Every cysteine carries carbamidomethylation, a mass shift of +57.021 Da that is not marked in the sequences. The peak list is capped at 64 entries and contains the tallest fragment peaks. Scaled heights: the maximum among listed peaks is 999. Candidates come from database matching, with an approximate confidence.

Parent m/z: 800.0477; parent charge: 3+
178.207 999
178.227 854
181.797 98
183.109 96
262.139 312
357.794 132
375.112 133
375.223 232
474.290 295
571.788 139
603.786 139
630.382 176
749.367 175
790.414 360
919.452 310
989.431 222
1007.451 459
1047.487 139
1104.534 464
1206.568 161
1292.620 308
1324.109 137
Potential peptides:
1. EK(+114.04)MFVEEVSTGQECGVVLDK (99%)
Precursor error: +0.9 ppm | Explained intensity: 52% | Bond coverage: 10 of 19 | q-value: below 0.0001 | Neutral mass: 2397.121 Da | Order not shown by the fragments: E1-V5, S9-T10, G11-Q12, G15-V16, D19-K20
Peak assignments:
178.207 999 ?
178.227 854 ?
181.797 98 ?
183.109 96 ?
262.139 312 y2
357.794 132 ?
375.112 133 ?
375.223 232 y3
474.290 295 y4
571.788 139 ?
603.786 139 ?
630.382 176 y6
749.367 175 b5
790.414 360 y7
919.452 310 y8
989.431 222 b7-H2O
1007.451 459 b7
1047.487 139 ?
1104.534 464 y10
1206.568 161 ?
1292.620 308 y12
1324.109 137 ?

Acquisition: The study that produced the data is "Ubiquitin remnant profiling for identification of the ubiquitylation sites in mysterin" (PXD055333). The sample derives from Homo sapiens. Experimental condition: strain: HEK293T; material: cells; genotype: mysterin RING finger and ATPase mutant (H4014N/K2426A/K2775A) overexpression; extract: K-ε-GG ubiquitin remnant peptide enrichment. The enzyme used for digestion was trypsin. Instrument and fragmentation method: Orbitrap Fusion Lumos, HCD.